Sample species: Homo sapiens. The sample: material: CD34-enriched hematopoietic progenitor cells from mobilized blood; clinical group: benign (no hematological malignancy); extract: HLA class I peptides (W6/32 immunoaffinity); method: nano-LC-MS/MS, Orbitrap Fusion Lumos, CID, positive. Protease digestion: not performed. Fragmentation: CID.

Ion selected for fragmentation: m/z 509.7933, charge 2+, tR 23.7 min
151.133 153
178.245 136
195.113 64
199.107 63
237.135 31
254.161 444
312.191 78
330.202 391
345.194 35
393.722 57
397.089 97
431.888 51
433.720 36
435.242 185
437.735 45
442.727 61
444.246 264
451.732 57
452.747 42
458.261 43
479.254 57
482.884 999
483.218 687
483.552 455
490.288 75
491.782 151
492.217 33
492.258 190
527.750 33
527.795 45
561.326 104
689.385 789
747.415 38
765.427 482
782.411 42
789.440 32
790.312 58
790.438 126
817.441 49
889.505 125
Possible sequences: {"RPHVAQPTL": 0.95, "PRHVAQPTL": 0.05}
The order of two neighbouring residues is in doubt.
Modifications: none
Formula: C45H75N15O12
Monoisotopic mass: 1017.5720 Da
Mass error: +0.1 ppm
Intensity explained: 45%
Backbone bonds with an ion: 6 of 8
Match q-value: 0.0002
Protein: Histone-lysine N-methyltransferase SETMAR (SETMAR, Q53H47)
Measured neutral mass: 1017.572 Da
Explained peaks under the best match:
* 199.107 = int(PT)
* 237.135 = b2-NH3
* 254.161 = b2
* 312.191 = y3-H2O
* 330.202 = y3
* 345.194 = b6(2+)
* 393.722 = b7(2+)
* 435.242 = b8-H2O(2+)
* 444.246 = b8(2+)
* 458.261 = y4
* 490.288 = b4
* 561.326 = b5
* 689.385 = b6
* 747.415 = y7-H2O
* 765.427 = y7